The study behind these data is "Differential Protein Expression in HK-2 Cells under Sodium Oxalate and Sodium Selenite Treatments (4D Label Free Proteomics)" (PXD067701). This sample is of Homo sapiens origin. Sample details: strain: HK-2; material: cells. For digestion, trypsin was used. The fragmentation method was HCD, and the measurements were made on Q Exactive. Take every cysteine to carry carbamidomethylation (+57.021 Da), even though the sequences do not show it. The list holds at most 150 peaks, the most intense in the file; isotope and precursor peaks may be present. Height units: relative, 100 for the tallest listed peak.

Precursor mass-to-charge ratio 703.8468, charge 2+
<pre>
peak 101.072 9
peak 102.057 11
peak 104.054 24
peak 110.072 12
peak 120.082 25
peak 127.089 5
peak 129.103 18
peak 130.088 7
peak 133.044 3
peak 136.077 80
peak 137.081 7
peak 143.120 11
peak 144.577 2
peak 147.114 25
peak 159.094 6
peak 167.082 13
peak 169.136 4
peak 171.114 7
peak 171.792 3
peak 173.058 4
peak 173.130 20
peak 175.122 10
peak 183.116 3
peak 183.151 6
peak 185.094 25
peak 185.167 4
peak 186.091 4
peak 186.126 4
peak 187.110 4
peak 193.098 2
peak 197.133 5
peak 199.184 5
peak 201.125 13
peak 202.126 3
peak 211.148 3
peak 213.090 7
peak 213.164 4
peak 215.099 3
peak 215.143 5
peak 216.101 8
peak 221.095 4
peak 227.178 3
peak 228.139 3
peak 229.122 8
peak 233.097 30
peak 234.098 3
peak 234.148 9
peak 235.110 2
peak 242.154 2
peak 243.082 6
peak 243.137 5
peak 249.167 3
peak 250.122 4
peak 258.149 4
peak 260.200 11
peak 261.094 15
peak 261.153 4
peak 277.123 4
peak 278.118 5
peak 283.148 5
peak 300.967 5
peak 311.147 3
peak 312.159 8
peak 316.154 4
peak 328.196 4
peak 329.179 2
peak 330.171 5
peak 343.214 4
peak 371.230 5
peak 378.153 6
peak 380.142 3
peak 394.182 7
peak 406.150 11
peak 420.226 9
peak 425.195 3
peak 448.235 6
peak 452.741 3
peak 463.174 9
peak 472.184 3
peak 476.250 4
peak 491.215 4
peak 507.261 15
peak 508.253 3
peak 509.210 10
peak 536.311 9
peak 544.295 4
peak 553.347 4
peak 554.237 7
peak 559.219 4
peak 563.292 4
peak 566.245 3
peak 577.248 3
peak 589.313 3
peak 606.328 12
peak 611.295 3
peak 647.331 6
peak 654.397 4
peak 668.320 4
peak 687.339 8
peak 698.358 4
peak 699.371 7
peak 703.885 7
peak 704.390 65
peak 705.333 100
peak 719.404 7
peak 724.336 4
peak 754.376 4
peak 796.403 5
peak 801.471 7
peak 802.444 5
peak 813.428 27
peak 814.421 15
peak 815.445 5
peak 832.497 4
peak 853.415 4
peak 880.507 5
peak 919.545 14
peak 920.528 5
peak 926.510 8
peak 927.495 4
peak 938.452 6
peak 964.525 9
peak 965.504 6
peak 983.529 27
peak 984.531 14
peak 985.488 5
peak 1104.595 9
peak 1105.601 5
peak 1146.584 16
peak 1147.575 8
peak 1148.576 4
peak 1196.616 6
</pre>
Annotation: 102.057 = a1 | 104.054 = M immonium | 120.082 = F immonium | 129.103 = y1-H2O | 130.088 = y1-NH3 | 136.077 = Y immonium | 137.081 = Y immonium M+1 | 143.120 = internal GI-CO | 147.114 = y1 | 171.114 = internal GI | 193.098 = internal YG-CO | 215.143 = internal EI-CO | 221.095 = internal YG | 233.097 = a2 | 234.098 = a2 M+1 | 243.082 = b2-H2O | 243.137 = internal EI | 250.122 = internal NY-CO | 260.200 = y2 | 261.094 = b2 | 277.123 = internal FE | 278.118 = internal NY | 371.230 = y3-H2O | 406.150 = b3-H2O | 463.174 = b4-H2O | 536.311 = y4 | 699.371 = y5 | 796.403 = y6-NH3 | 813.428 = y6 | 926.510 = y7 | 965.504 = y8-H2O | 983.529 = y8 | 984.531 = y8 M+1 | 1146.584 = y9
Putative IDs:
1. EMYGINYFEIK | 99%
Modified residues: none
Elemental formula: C66H95N13O19S
Mass error: +14.4 ppm
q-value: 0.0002
Protein match: Ezrin (EZR, P15311)
Protein positions: 199-209
Observed mass: 1405.679 Da
Peptide ends: one end was not made by the enzyme